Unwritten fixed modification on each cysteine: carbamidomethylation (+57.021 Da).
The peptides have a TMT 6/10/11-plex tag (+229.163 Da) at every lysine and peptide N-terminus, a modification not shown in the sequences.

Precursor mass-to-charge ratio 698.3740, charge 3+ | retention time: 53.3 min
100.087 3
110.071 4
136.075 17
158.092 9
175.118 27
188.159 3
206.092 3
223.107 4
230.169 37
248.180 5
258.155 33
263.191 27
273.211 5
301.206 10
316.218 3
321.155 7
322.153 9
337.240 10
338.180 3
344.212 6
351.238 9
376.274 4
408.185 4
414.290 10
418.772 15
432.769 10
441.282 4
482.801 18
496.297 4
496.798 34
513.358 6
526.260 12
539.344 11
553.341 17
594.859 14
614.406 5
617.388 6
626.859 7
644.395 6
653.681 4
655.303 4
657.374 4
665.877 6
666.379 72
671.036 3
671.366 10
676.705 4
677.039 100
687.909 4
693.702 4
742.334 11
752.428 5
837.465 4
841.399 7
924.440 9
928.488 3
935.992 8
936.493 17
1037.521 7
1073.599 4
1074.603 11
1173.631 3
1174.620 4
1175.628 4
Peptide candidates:
* NKYQLM(+15.99)VSETSYR, 0.99
Modified residues: oxidation on M6; Chemical formula: C86[13C]8H151N21[15N]2O28S; Precursor error: -1.3 ppm; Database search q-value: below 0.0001; Taxon: Mus musculus
Fragment annotation: 136.075 = Imm-Y, 158.092 = y1-NH3+, 175.118 = y1+, 230.169 = intact tag, 316.218 = a1+, 321.155 = y2-NH3+, 338.180 = y2+, 344.212 = b1+, 351.238 = b2++, 408.185 = y3-NH3+, 432.769 = b3++, 496.798 = b4++, 526.260 = y4+, 553.341 = b5++, 626.859 = b6++, 655.303 = y5+, 677.039 = precursor-CH4SO+++, 742.334 = y6+, 841.399 = y7+, 924.440 = y8-CH4SO+, 1037.521 = y9-CH4SO+

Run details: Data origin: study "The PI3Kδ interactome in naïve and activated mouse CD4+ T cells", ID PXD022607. The sample was prepared from Mus musculus. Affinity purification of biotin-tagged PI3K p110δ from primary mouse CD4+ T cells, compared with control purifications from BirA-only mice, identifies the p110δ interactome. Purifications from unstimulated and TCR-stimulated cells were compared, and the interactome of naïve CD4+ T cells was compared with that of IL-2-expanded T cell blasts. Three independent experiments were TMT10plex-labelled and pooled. enzyme=trypsin. Spectra were recorded on Q Exactive Plus using HCD fragmentation.